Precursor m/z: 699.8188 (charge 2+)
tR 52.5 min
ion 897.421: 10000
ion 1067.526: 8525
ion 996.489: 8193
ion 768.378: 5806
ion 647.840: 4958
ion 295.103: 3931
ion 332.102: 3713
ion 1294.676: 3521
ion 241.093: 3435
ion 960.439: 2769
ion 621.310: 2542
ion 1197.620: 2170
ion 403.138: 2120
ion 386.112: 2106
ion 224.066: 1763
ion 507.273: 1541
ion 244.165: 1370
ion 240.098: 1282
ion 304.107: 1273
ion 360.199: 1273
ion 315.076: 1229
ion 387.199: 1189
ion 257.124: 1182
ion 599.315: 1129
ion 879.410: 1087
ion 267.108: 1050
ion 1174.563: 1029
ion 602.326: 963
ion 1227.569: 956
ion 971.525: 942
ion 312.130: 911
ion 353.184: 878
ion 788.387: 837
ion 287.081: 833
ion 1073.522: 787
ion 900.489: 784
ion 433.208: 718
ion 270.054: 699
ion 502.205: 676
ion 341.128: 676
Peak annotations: y3 360.20, y5 621.31, y6 768.38, y7 897.42, y8 996.49, y9 1067.53, b2 332.10, b3 403.14, b4 502.21, y7-H2O 879.41, b2-NH3 315.08, b3-NH3 386.11, a2 304.11
ID: [+57.0215]-NC[+57.0215]AVEFNFGQR (80%)

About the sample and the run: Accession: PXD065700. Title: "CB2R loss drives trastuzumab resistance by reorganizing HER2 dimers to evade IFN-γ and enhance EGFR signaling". Species of origin: Homo sapiens. HEK293T cells stably expressing HER2, HA-tagged CB2R, or both, and wild-type cells, were used in co-immunoprecipitation proteomics to find proteins that interact with each receptor alone or with the HER2-CB2R heterodimer. The work belongs to a study of how CB2R loss drives trastuzumab resistance in HER2+ breast cancer. For digestion, trypsin was used. Fragmentation by HCD; spectra measured on Q Exactive.